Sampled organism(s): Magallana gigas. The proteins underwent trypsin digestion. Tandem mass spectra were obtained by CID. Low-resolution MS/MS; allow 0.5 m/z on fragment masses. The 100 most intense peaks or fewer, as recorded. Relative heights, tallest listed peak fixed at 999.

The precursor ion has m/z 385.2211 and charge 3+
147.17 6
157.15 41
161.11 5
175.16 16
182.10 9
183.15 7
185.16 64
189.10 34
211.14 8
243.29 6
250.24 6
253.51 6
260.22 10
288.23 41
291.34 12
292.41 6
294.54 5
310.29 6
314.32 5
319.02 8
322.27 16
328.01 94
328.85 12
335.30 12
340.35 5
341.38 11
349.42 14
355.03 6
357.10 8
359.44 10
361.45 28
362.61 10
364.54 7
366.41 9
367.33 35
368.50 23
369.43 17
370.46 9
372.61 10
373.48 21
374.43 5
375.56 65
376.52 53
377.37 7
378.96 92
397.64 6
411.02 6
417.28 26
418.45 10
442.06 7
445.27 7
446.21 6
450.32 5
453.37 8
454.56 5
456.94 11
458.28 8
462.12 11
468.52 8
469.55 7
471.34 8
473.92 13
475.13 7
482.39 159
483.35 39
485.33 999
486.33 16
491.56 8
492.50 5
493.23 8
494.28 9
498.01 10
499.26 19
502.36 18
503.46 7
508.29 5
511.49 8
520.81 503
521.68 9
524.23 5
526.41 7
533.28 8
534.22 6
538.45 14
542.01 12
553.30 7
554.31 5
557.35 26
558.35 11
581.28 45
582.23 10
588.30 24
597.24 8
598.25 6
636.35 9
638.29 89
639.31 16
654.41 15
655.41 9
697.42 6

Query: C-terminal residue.
It is arginine (R).

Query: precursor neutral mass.
1152.641 Da, calculated as (m/z − 1.00728) × 3.

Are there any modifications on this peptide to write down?
No, none to report.

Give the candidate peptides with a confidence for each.
IAGYIHPNLR
Match probability: 0.99

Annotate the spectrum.
185.16 b2; 288.23 y2; 328.01 b6++; 375.56 y6++; 482.39 y4-NH3; 483.35 y4-NH3 iso1; 485.33 y8++; 520.81 y9++

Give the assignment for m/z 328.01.
m/z 328.01 is labelled b6++, which refers to the first 6 residues (IAGYIH), charge 2+.